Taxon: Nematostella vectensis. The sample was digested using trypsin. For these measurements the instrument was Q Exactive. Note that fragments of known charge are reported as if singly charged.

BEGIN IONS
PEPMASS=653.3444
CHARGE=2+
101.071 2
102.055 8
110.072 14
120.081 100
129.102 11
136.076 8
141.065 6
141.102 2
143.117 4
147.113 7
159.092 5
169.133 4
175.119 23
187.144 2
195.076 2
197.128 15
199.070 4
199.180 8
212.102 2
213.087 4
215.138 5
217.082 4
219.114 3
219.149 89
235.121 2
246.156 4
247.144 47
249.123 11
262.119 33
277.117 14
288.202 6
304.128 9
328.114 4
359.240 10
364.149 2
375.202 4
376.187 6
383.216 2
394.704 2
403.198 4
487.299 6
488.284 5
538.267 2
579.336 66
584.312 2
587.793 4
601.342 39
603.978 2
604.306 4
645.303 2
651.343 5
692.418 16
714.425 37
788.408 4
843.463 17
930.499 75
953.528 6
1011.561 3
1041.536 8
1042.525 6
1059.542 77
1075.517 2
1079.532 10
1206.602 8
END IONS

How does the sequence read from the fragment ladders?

Neutral precursor mass: 1304.674 Da, from m/z 653.3444 at charge 2+.

Beginning at water plus a proton (19.018), read the y ions from the C-terminus:
y1 175.119: +156.101 = R
y2 288.202: +113.083 = L/I
y3 359.240: +71.038 = A
y4 487.299: +128.059 = Q
y5 601.342: +114.043 = N
y6 714.425: +113.083 = L/I
y7 843.463: +129.038 = E
y8 930.499: +87.036 = S
y9 1059.542: +129.043 = E
y10 1206.602: +147.060 = F
What is left from the last y ion to MH+: 99.08 = V

Reading from the N-terminal end, the b series starts at a proton (1.007):
b2 247.144: +246.137 = a gap that may be F + V (this step gives no order)
b3 376.187: +129.043 = E

The peptide in the match is VFESEINQAIR, at 1304.672 Da by calculation. These steps cannot tell L from I.

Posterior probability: 0.99
Fragment annotation: [(120.081, "imm. F"), (219.149, "a2"), (1059.542, "y9"), (930.499, "y8"), (247.144, "b2"), (601.342, "y5"), (714.425, "y6"), (175.119, "y1"), (843.463, "y7"), (277.117, "internal-FE"), (249.123, "internal-FE-CO"), (359.240, "y3"), (102.055, "imm. E"), (1206.602, "y10"), (1041.536, "y9-H2O"), (288.202, "y2"), (376.187, "b3"), (1042.525, "y9-NH3"), (487.299, "y4"), (199.070, "internal-ES-H2O"), (217.082, "internal-ES"), (101.071, "imm. Q"), (584.312, "y5-NH3"), (364.149, "internal-FES")]